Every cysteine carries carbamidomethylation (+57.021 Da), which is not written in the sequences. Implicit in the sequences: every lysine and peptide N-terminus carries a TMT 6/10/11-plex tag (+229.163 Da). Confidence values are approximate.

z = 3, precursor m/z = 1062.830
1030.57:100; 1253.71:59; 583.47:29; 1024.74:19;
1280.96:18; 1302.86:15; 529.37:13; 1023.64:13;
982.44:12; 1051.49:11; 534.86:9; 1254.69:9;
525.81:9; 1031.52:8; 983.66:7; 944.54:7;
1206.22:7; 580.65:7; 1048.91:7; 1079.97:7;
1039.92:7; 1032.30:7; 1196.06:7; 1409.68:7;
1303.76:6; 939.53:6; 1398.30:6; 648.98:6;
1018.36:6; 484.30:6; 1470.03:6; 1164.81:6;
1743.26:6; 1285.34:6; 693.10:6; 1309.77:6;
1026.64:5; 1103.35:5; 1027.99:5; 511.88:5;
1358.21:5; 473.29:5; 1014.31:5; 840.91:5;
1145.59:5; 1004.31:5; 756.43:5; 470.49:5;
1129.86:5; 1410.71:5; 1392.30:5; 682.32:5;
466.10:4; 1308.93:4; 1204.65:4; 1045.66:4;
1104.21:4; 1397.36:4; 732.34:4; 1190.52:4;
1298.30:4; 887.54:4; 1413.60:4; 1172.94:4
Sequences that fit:
#1 DQPPEADGQELPLEASDPESRS[+79.9663]PLSGR (80%)
#2 DQPPEADGQELPLEASDPES[+79.9663]RSPLSGR (15%)
Matched peaks for the leading candidate: {"y5": 529.37, "y8": 939.53, "y10 2+": 583.47, "y20 2+": 1103.35, "y22 2+": 1196.06, "b2": 473.29, "b7": 982.44, "b11": 1409.68, "y9-H2O 2+": 525.81, "b22-H3PO4 2+": 1280.96, "y9-NH3 or b18-H2O 2+": 1051.49, "precursor-H3PO4 3+": 1030.57, "b11 M+1": 1410.71}

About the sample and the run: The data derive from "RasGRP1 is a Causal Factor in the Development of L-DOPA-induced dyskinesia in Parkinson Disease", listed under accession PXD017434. The sample under study is from Mus musculus. Experimental condition: material: striatum; treatment: L-DOPA; extract: phosphopeptide enrichment (Fe-NTA). The proteins were cleaved with trypsin. Spectra were acquired by CID fragmentation; the instrument was Orbitrap Fusion. Fragment masses are of low resolution, good to about 0.5 m/z.